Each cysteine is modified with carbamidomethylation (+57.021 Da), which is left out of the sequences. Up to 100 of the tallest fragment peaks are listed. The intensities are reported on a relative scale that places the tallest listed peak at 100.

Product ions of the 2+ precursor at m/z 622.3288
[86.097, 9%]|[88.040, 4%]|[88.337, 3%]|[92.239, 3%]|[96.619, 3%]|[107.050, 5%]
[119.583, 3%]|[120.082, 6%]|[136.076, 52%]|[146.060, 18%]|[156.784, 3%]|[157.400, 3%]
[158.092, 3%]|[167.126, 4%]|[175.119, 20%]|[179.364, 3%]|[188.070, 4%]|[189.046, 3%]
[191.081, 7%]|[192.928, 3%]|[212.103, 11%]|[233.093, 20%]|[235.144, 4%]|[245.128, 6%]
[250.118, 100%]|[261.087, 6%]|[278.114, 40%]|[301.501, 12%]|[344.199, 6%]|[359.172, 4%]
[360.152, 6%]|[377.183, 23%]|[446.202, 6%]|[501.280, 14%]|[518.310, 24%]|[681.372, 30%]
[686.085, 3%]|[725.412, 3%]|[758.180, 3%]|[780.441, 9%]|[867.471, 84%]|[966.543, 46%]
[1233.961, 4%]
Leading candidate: NYVSVYPFVR
Confidence: 99%
Alternative assignments: none in contention
Chemical formula: C60H86N14O15
Calculated monoisotopic mass: 1242.6397 Da
Bonds covered: 6 of 9
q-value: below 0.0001
Taxon: Streptomyces peucetius
Order not shown by the fragments: N1-Y2, P7-V9
Ions assigned: 120.082 Imm-F, 136.076 Imm-Y, 158.092 y1-NH3, 175.119 y1, 245.128 internal-PF, 250.118 a2, 261.087 b2-NH3, 278.114 b2, 344.199 internal-PFV, 359.172 b3-H2O, 360.152 b3-NH3, 377.183 b3, 446.202 b4-H2O, 501.280 y4-NH3, 518.310 y4, 681.372 y5, 780.441 y6, 867.471 y7, 966.543 y8

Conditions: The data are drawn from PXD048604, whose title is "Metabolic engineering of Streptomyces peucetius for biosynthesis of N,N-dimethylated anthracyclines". The origin of the sample is Streptomyces peucetius subsp. caesius. The proteins had been digested by trypsin. How were the spectra acquired? On Q Exactive HF, using HCD.